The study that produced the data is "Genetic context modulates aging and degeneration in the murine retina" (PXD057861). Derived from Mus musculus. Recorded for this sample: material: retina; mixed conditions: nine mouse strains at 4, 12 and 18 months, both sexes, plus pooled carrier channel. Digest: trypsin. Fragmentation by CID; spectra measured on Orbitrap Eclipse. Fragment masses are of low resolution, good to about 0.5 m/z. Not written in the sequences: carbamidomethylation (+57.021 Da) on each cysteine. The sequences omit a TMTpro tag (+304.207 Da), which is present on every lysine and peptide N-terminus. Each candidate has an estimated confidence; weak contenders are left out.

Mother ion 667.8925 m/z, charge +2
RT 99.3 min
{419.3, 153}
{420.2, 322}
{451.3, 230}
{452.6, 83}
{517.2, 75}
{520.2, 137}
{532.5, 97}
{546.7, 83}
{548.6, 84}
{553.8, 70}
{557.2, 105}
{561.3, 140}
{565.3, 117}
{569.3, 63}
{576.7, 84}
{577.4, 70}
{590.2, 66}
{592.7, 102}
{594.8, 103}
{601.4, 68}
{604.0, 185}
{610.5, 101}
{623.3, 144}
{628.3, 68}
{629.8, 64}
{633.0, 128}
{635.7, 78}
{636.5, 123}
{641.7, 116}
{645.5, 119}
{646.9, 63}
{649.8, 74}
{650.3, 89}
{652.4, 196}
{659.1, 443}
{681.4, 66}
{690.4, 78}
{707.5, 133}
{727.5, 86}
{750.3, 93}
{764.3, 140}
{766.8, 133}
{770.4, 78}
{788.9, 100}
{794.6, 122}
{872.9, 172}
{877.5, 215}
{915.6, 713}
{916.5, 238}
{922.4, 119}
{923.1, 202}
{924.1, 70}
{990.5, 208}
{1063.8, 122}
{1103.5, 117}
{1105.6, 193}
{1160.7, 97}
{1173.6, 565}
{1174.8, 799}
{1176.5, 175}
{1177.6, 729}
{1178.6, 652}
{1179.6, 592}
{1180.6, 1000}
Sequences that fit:
#1 DGMVGLIIGR (confidence 99%)
Modifications: only the fixed ones | Chemical formula: C52[13C]7H104N14[15N]2O16S | Theoretical neutral mass: 1333.7712 Da | Mass error: -0.6 ppm | Share of listed intensity explained: 24% | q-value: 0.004 | Neutral mass: 1333.770 Da
Interpreted peaks: 420.2 -> b1, 590.2 -> b3-H2O, 628.3 -> y6, 659.1 -> prec-H2O 2+, 690.4 -> b4-NH3, 707.5 -> b4, 727.5 -> y7, 764.3 -> b5, 877.5 -> b6, 915.6 -> y9, 916.5 -> y9 iso1, 990.5 -> b7, 1103.5 -> b8, 1160.7 -> b9